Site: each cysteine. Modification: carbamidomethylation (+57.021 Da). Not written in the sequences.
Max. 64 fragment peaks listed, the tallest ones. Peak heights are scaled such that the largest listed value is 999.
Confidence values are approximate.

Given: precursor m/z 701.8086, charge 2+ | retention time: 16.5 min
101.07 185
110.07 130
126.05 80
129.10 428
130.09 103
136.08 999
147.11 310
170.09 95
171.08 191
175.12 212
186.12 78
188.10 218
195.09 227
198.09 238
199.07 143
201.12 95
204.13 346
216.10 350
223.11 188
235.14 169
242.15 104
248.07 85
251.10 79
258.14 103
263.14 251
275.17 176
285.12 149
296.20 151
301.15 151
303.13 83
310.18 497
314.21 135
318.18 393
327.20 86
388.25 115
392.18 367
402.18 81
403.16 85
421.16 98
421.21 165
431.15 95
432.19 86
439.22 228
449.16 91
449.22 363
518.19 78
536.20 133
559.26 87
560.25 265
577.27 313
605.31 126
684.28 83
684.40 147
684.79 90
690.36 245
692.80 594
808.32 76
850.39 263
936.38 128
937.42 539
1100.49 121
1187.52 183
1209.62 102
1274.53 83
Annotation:
m/z 147.11: y1
m/z 204.13: y2
m/z 318.18: y3
m/z 577.27: y5
m/z 690.36: y6
m/z 850.39: y7
m/z 937.42: y8
m/z 1100.49: y9
m/z 1187.52: y10
m/z 216.10: b2
m/z 129.10: y1-H2O
m/z 130.09: y1-NH3
m/z 186.12: y2-H2O
m/z 301.15: y3-NH3
m/z 432.19: y4-NH3
m/z 560.25: y5-NH3
m/z 198.09: b2-H2O
m/z 199.07: b2-NH3
m/z 285.12: b3-H2O
m/z 449.16: b4-NH3
m/z 536.20: b5-NH3
m/z 808.32: b7-H2O
m/z 936.38: b8-H2O
m/z 101.07: a1
m/z 188.10: a2
m/z 692.80: precursor-H2O++
m/z 223.11: int SY-CO
m/z 242.15: int IQ
m/z 248.07: int SC
m/z 251.10: int SY
m/z 402.18: int CIQ
m/z 136.08: immonium Y
Candidate: QSSYSCIQMNGK
Estimated probability: 99%
Modifications: only the fixed ones | Monoisotopic mass: 1401.6017 Da | Explained intensity: 61% | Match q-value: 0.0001 | Observed mass: 1401.603 Da

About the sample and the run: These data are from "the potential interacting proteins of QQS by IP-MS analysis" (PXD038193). The sample under study is from Arabidopsis thaliana. Sample conditions: material: anthers; time: flower stage 12-15; genotype: wild type; extract: anti-FLAG immunoprecipitation. The proteins underwent trypsin digestion. Precursors were fragmented using HCD; instrument: LTQ.